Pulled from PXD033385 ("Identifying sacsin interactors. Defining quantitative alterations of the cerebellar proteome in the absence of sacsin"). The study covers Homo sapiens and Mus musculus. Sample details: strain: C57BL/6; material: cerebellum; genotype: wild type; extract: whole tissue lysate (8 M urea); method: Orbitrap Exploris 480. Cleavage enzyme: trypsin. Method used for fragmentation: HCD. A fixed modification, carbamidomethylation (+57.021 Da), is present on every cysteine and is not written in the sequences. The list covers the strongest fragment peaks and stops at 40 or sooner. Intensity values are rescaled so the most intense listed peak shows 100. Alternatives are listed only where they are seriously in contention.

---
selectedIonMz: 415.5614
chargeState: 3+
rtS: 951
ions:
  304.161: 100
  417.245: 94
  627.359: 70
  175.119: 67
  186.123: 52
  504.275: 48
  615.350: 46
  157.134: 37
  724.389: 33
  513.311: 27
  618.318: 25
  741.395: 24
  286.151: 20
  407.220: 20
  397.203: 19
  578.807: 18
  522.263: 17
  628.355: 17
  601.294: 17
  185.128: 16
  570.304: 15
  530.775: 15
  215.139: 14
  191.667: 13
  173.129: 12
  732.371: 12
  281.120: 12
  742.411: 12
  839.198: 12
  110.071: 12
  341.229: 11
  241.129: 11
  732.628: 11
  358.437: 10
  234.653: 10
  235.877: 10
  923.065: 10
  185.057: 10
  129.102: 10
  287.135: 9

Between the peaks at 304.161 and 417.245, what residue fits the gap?
For a gap of 113.084, the match is leucine or isoleucine (L/I), with residue mass 113.084.

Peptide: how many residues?
Peptide length = 11 residues.

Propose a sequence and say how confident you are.
1. ALRATNNSLER | confident

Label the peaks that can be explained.
y2: 304.161
y3: 417.245
b6: 627.359
y1: 175.119
y4: 504.275
a2: 157.134
b5: 513.311
y5: 618.318
b7: 741.395
y2-18: 286.151
y10-17^2: 578.807
y9-17^2: 522.263
y5-17: 601.294
b2: 185.128
y9^2: 530.775
y6: 732.371
b3: 341.229
y2-17: 287.135